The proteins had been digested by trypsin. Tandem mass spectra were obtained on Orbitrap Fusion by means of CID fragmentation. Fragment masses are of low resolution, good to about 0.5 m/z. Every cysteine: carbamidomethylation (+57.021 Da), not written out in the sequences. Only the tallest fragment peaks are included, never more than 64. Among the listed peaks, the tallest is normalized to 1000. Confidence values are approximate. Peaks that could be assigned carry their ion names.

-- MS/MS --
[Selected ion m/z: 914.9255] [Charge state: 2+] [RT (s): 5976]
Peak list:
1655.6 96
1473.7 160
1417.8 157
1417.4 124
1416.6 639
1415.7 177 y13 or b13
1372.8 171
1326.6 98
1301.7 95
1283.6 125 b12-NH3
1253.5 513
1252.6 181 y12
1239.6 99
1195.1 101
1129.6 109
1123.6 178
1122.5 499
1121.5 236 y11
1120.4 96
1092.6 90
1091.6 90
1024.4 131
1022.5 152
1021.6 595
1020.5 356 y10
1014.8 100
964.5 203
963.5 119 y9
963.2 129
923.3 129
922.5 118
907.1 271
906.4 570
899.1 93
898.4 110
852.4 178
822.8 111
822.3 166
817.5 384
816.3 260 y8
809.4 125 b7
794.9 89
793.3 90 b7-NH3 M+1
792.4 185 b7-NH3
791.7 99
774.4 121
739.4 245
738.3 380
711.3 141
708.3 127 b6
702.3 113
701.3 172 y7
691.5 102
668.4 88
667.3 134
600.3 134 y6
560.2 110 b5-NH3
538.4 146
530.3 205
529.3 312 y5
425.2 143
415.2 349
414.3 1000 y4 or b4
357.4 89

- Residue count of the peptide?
  It contains 17 residues.

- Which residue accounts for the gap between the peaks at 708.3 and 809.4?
  Gap 101.1: threonine (T), residue mass 101.0.

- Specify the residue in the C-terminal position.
  Arginine, written R.

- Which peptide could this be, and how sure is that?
  * SVLNYMTGFDTADPAAR (0.99)